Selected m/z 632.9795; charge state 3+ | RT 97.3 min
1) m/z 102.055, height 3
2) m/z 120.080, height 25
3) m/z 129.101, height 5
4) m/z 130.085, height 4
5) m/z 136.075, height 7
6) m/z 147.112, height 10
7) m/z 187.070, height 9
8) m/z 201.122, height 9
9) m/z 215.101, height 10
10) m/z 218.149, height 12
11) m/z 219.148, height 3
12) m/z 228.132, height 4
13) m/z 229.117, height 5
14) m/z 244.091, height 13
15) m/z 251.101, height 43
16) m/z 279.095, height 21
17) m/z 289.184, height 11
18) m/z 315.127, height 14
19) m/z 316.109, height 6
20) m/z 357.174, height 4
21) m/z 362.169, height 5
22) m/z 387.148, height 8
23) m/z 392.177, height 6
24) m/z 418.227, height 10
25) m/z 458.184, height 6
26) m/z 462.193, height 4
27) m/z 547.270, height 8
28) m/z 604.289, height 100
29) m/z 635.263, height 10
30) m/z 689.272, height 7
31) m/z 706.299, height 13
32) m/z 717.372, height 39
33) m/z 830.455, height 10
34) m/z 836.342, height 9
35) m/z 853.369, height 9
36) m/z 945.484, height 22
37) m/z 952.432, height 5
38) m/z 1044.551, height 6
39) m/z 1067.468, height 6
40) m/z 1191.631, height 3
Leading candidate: DYLNEAFVDLLGEEAAK
Estimated probability: 99%
Mods: none | Formula: C85H129N19O30 | Calculated monoisotopic mass: 1895.9153 Da | Mass error: +0.7 ppm | Intensity explained: 98% | Bonds covered: 14 of 16 | Measured neutral mass: 1895.917 Da
Peak assignments:
1) m/z 102.055, height 3, annotation immonium E
2) m/z 120.080, height 25, annotation immonium F
3) m/z 129.101, height 5, annotation y1-H2O+
4) m/z 130.085, height 4, annotation y1-NH3+
5) m/z 136.075, height 7, annotation immonium Y
6) m/z 147.112, height 10, annotation y1+
7) m/z 187.070, height 9, annotation int(GE)
8) m/z 201.122, height 9, annotation y2-NH3+
9) m/z 215.101, height 10, annotation int(VD)
10) m/z 218.149, height 12, annotation y2+
11) m/z 219.148, height 3, annotation n/a
12) m/z 228.132, height 4, annotation int(LN)
13) m/z 229.117, height 5, annotation int(DL)
14) m/z 244.091, height 13, annotation int(NE)
15) m/z 251.101, height 43, annotation a2+
16) m/z 279.095, height 21, annotation b2+
17) m/z 289.184, height 11, annotation y3+
18) m/z 315.127, height 14, annotation int(NEA)
19) m/z 316.109, height 6, annotation int(GEE)
20) m/z 357.174, height 4, annotation int(LNE)
21) m/z 362.169, height 5, annotation int(FVD)
22) m/z 387.148, height 8, annotation int(GEEA)
23) m/z 392.177, height 6, annotation b3+
24) m/z 418.227, height 10, annotation y4+
25) m/z 458.184, height 6, annotation n/a
26) m/z 462.193, height 4, annotation int(NEAF)
27) m/z 547.270, height 8, annotation y5+
28) m/z 604.289, height 100, annotation y6+
29) m/z 635.263, height 10, annotation b5+
30) m/z 689.272, height 7, annotation b6-NH3+
31) m/z 706.299, height 13, annotation b6+
32) m/z 717.372, height 39, annotation y7+
33) m/z 830.455, height 10, annotation y8+
34) m/z 836.342, height 9, annotation b7-NH3+
35) m/z 853.369, height 9, annotation b7+
36) m/z 945.484, height 22, annotation y9+
37) m/z 952.432, height 5, annotation b8+
38) m/z 1044.551, height 6, annotation y10+
39) m/z 1067.468, height 6, annotation b9+
40) m/z 1191.631, height 3, annotation n/a

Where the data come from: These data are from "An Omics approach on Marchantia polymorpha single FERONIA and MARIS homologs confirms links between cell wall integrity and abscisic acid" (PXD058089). The sample was sourced from Marchantia polymorpha. Sample details: run type: fraction series; material: thallus with rhizoids; pooled conditions: Tak-1, Tak-2, Mpfer-1, Mpmri-1; extract: strong cation exchange fractionation; fraction: SCX fraction 5. For digestion, trypsin was used. Instrument: Q Exactive Plus, HCD.